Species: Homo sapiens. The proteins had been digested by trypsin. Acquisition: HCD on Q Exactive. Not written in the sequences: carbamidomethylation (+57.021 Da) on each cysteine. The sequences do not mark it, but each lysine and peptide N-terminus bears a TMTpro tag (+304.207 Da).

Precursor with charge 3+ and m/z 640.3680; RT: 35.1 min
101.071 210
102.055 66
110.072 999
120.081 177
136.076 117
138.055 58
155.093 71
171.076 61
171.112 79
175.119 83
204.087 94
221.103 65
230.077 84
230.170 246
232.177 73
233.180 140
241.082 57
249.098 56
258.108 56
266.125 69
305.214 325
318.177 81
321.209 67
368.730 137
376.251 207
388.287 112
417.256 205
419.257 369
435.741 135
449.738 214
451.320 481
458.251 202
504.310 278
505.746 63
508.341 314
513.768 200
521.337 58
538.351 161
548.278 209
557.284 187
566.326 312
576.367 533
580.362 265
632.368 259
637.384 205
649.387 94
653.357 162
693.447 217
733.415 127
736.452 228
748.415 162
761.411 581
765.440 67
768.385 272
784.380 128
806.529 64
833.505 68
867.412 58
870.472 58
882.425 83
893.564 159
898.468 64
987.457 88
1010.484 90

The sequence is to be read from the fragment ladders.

For the precursor at m/z 640.3680 in charge state 3+, the neutral mass is 1918.082 Da.

Series: y; read from: C-terminus; start: water plus a proton (19.018):
y1 451.320: +432.302 = K(+304.21)
y2 580.362: +129.042 = E
y3 693.447: +113.085 = L/I
y4 806.529: +113.082 = L/I
y5 893.564: +87.035 = S
Delta (MH+ - last y): 1025.53 = a gap (residues unknown)

Reading the b ions from the N-terminus, with a proton (1.007) as the start:
b1 376.251: +375.244 = A with the terminal +304.21
b2 504.310: +128.059 = Q
b3 632.368: +128.058 = Q
b4 761.411: +129.043 = E
b5 898.468: +137.057 = H

b 898.468 plus y 893.564 differs from the neutral mass plus two protons by 128.06 = Q

Result: AQQEHQSLLEK, 1918.077 Da (calculated). The mass differences alone cannot distinguish L from I.

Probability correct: 99%
Fragment matches: [(110.07, "Imm-H"), (761.41, "b(4)+"), (451.32, "y(1)+"), (305.21, "cleaved tag"), (504.31, "b(2)+"), (580.36, "y(2)+"), (632.37, "b(3)+"), (693.45, "y(3)+"), (449.74, "b(5)++"), (101.07, "Imm-Q"), (548.28, "b(7)-H2O++"), (376.25, "b(1)+"), (513.77, "b(6)++"), (557.28, "b(7)++"), (893.56, "y(5)+"), (733.42, "a(4)+"), (102.06, "Imm-E"), (898.47, "b(5)+"), (806.53, "y(4)+"), (870.47, "a(5)+")]